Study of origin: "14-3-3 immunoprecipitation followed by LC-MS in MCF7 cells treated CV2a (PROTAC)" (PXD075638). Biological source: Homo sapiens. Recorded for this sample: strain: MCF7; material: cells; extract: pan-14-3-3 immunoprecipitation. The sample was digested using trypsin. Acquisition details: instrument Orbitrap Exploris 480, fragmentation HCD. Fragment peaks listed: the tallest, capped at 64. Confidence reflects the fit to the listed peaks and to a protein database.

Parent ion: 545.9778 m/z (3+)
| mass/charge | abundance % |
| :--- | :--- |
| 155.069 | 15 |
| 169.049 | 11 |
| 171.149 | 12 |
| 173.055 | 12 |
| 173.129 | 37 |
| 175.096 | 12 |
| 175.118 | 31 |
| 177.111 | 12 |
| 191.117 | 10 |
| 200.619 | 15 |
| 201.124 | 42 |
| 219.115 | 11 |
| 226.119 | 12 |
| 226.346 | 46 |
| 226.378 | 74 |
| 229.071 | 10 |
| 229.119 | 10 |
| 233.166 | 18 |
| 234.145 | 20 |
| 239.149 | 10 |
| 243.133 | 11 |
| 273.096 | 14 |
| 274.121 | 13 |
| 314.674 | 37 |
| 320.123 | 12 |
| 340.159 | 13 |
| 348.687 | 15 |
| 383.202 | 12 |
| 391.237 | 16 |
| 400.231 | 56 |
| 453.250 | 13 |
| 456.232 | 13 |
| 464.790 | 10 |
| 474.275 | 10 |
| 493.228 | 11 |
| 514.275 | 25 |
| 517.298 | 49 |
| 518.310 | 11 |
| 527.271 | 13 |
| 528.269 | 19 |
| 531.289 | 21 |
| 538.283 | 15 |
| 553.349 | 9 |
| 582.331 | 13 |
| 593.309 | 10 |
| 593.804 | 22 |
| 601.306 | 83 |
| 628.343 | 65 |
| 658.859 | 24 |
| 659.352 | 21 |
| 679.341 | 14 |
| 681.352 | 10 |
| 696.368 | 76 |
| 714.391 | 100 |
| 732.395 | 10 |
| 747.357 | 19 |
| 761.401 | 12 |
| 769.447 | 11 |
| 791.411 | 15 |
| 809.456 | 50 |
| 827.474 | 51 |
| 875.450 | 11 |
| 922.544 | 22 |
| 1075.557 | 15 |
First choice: DLKPQNILLSNPAGR
Posterior probability: 0.99
Error: +0.7 ppm
Cleavages seen: 9 of 14
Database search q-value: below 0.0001
Protein: Serine/threonine-protein kinase ULK1 (ULK1, O75385)
Residues whose order the peaks leave open: D1-L2, K3-Q5, P12-G14
Labelled peaks: 175.118: y1+; 200.619: y4++; 201.124: a2+; 226.119: internal PQ; 229.119: b2+; 340.159: internal PQN; 348.687: b6++; 383.202: y4-NH3+; 400.231: y4+; 514.275: y5+; 518.310: b9++; 582.331: b5+; 601.306: y6+; 658.859: b12-NH3++; 679.341: b6-NH3+; 696.368: b6+; 714.391: y7+; 809.456: b7+; 827.474: y8+; 922.544: b8+